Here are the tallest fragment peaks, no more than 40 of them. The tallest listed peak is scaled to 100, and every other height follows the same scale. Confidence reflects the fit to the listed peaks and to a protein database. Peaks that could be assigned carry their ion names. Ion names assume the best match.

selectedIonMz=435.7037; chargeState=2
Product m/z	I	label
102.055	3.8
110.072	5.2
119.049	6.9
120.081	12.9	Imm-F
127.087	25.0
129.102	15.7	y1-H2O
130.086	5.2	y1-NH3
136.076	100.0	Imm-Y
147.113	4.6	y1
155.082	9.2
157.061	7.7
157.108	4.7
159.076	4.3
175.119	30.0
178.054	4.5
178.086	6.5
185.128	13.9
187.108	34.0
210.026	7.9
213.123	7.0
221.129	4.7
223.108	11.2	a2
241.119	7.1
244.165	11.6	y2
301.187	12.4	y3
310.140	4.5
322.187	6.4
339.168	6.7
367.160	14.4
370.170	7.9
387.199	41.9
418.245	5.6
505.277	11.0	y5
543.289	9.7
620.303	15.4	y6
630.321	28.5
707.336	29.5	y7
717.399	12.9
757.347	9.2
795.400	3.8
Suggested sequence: YSDGFGPK
Conf.: firm
PTMs: none | Monoisotopic mass: 869.3919 Da | Precursor error: +1.0 ppm | Backbone bonds with an ion: 6 of 7

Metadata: The digesting enzyme was trypsin. Acquired on Orbitrap Fusion. The peak lists were processed by MaxQuant, which moves fragments of known charge to their 1+ m/z.